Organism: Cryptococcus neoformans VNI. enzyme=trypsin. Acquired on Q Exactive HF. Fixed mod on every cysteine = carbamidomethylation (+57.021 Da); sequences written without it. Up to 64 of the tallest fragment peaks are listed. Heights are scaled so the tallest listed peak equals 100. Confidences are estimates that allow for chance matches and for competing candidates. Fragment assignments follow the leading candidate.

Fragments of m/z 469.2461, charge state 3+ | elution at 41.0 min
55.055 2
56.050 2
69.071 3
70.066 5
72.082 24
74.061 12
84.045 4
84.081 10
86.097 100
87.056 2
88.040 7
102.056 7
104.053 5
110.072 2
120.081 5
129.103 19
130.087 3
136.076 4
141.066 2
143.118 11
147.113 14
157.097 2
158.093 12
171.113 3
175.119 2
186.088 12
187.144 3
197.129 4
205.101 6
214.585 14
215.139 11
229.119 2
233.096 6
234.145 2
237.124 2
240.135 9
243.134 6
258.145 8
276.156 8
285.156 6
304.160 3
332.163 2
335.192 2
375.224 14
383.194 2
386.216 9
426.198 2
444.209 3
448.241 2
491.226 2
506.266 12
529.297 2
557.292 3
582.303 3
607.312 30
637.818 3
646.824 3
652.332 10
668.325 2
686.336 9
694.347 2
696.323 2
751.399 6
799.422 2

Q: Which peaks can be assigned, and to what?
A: y1 147.113 | y1^2 74.061 | y2 276.156 | y3 375.224 | y4 506.266 | y5 607.312 | y5^2 304.160 | y10^2 582.303 | y11^2 646.824 | b2 243.134 | b6 686.336 | b7 799.422 | y1-H2O 129.103 | y1-NH3 130.087 | y2-H2O 258.145 | y11-H2O^2 637.818 | b6-H2O 668.325 | a2 215.139 | internal-GI-CO 143.118 | internal-GI 171.113 | internal-TM-CO 205.101 | internal-VE 229.119 | internal-TM 233.096 | internal-TMV 332.163 | internal-KEEG 444.209 | Imm-V 72.082 | Imm-E-H2O 84.045 | Imm-K-NH3 84.081 | Imm-L/I 86.097 | Imm-E 102.056 | Imm-M 104.053

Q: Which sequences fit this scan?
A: LEKEEGITMVEK
Reliability: very high, 99%